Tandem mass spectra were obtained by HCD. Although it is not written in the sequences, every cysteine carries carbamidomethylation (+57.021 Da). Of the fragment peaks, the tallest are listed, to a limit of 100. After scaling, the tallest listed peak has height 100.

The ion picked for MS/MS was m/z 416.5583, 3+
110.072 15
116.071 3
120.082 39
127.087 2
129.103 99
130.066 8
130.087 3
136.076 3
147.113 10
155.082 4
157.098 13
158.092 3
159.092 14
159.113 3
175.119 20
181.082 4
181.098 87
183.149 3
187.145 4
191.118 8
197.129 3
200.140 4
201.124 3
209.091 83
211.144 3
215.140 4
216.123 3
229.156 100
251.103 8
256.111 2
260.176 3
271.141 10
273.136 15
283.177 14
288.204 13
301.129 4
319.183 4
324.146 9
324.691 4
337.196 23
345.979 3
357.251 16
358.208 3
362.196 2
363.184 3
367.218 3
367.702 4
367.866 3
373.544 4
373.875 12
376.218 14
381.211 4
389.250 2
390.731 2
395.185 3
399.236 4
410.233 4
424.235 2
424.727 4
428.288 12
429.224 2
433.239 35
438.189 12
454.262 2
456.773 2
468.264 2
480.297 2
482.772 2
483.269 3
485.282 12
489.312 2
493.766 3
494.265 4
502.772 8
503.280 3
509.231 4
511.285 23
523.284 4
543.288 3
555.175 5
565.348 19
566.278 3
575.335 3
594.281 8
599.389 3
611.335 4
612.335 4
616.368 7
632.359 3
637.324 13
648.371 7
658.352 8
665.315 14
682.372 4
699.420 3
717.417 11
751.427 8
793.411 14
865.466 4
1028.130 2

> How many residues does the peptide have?
A total of 11 residues.

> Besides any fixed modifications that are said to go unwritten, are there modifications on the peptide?
No, there is none to report.

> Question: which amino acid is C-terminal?
That is leucine or isoleucine (L/I).

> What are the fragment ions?
y2 at 229.156; y3 at 357.251; y4 at 428.288; y5 at 565.348; y5++ at 283.177; y6 at 751.427; y6++ at 376.218; y7 at 865.466; y7++ at 433.239; y8++ at 482.772; y9++ at 511.285; y10+++ at 373.544; y2-H2O at 211.144; y6-NH3++ at 367.702; y7-NH3++ at 424.727; y9-NH3++ at 502.772; b2-H2O at 209.091; internal-GVN at 271.141; internal-WHA at 395.185; internal-NWH at 438.189; imm(H) at 110.072; imm(W) at 159.092

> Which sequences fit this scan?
{"EPGVNWHAKPL": "99%"}